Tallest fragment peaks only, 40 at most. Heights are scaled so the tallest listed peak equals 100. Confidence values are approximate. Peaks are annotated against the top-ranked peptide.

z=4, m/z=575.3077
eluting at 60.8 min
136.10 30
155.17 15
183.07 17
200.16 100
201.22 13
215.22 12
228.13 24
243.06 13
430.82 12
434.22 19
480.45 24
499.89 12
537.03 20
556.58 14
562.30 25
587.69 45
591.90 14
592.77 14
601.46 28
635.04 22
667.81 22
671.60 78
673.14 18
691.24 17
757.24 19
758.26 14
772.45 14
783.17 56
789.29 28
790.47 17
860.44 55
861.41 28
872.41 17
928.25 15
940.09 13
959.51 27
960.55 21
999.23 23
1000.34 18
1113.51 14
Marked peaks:
434.22	y4
562.30	y5
789.29	y7
860.44	y8
430.82	y8++
959.51	y9
480.45	y9++
537.03	y10++
601.46	y11++
691.24	y19+++
228.13	b2
772.45	y7-NH3
200.16	a2
136.10	Imm-Y
790.47	y7 isotope
861.41	y8 isotope
960.55	y9 isotope
Sequences that fit:
* NLAVGHDNYIELVANLKEGTK (confidence 99%)
PTMs: none
Calculated mass: 2297.2016 Da
Share of listed intensity explained: 50%
Backbone bonds with an ion: 8 of 20
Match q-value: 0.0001
Residues whose order the peaks leave open: N1-L2, A3-I10, N15-L16, E18-K21

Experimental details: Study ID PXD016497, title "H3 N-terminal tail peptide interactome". This one is from Xenopus laevis. Recorded for this sample: material: egg extract; extract: biotinylated H3.3 N-terminal tail peptide pull-down, streptavidin beads. Enzyme: trypsin. Spectra were recorded on Orbitrap Fusion using HCD fragmentation. The fragment scans are low resolution (about ±0.5 m/z).